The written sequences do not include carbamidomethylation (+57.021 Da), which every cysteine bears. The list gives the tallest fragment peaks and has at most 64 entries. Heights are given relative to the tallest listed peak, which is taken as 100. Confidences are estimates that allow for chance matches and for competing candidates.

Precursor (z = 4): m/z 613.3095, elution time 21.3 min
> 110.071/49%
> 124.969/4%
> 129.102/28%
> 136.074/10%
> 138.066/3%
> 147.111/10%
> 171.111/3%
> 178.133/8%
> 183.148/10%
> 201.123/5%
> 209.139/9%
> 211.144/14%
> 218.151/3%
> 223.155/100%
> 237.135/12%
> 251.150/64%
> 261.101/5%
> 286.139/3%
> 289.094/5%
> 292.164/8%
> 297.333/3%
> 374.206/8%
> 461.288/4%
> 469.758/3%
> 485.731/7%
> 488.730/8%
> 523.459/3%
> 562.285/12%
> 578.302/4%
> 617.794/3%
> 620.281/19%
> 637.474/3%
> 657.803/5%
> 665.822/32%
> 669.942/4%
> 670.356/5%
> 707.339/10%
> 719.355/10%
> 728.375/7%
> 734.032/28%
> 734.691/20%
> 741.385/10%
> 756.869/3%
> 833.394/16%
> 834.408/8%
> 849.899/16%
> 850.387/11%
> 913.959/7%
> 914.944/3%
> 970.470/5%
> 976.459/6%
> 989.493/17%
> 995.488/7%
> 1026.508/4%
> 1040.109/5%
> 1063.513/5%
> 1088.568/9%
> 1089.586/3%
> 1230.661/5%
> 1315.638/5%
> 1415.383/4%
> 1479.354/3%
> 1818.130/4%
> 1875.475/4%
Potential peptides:
  HIPLYKGEVVENTHNVGAGGCAK | 99%
Modified residues: only the fixed ones
Elemental formula: C106H168N32O33S
Error: -3.4 ppm
Intensity explained: 63%
Bond coverage: 13 of 22
Protein: Gastrokine-2 (GKN2, Q86XP6)
Protein positions: 145-167
Species: Homo sapiens
Neutral mass: 2449.209 Da
Ions assigned: 147.111 is y1, 218.151 is y2, 620.281 is y7, 719.355 is y8, 833.394 is y9, 970.470 is y10, 485.731 is y10^2+, 657.803 is y13^2+, 707.339 is y14^2+, 756.869 is y15^2+, 849.899 is y17^2+, 913.959 is y18^2+, 995.488 is y19^2+, 734.032 is y21^3+, 251.150 is b2, 461.288 is b4, 469.758 is b8^2+, 129.102 is y1-H2O, 201.123 is y2-NH3, 223.155 is a2, 183.148 is IP-CO internal, 211.144 is IP internal, 286.139 is GEV internal, 292.164 is YK internal, 374.206 is PLY internal, 110.071 is immonium H, 136.074 is immonium Y

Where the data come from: This sample is of Homo sapiens origin. Digestion protease: trypsin. Fragment ions were generated by HCD.